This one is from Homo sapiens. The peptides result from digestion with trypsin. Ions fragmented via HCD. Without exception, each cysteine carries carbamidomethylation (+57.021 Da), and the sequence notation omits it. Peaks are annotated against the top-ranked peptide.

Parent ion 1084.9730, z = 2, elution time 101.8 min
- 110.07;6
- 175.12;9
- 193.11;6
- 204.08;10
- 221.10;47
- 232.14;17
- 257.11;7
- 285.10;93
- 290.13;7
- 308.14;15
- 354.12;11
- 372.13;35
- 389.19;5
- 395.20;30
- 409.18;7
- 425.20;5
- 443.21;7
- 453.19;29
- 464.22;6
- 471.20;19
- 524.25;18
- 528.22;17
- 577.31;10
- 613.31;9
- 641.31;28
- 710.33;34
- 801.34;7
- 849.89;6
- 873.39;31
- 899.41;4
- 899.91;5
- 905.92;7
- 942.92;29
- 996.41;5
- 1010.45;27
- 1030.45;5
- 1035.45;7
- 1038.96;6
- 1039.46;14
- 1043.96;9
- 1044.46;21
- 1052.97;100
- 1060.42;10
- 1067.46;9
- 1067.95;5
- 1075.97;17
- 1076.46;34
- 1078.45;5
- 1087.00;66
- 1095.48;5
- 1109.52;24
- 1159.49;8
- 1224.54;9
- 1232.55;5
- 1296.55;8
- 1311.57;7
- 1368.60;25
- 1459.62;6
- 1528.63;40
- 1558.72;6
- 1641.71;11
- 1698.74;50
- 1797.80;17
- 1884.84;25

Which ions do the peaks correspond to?
175.12 y1+ +R; 232.14 y2+ +G; 395.20 y3+ +Y; 524.25 y4+ +E; 710.33 y5+ +W; 873.39 y6+ +Y; 1010.45 y7+ +H; 1109.52 y8+ +V; 1224.54 y9+ +D; 1311.57 y10+ +S; 1368.60 y11+ +G; 1528.63 y12+ +C; 1641.71 y13+ +I; 1698.74 y14+ +G; 1797.80 y15+ +V; 899.41 y15++; 1884.84 y16+ +S; 942.92 y16++; 285.10 b2+ +M[+15.9949]H; 372.13 b3+ +S; 471.20 b4+ +V; 528.22 b5+ +G; 641.31 b6+ +I; 801.34 b7+ +C; 1060.42 b10+ +GSD; 1159.49 b11+ +V; 1296.55 b12+ +H; 1459.62 b13+ +Y; 221.10 b2-CH4SO+; 308.14 b3-CH4SO+; 354.12 b3-H2O+; 453.19 b4-H2O+; 464.22 b5-CH4SO+; 577.31 b6-CH4SO+; 1232.55 b12-CH4SO+; 257.11 a2+; 443.21 a4+; 613.31 a6+; 1052.97 precursor-CH4SO++; 1075.97 precursor-H2O++; 1076.46 precursor-NH3++; 110.07 imm H; 899.91 y15++ isotope

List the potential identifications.
M[+15.9949]HSVGICGSDVHYWEYGR
Assignment confidence: high
Other possibilities: nothing close

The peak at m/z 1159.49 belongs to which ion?
Ion: b11+. m/z: 1159.49. Corresponds to the first 11 residues (MHSVGICGSDV), charge 1+.

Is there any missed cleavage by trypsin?
There are none.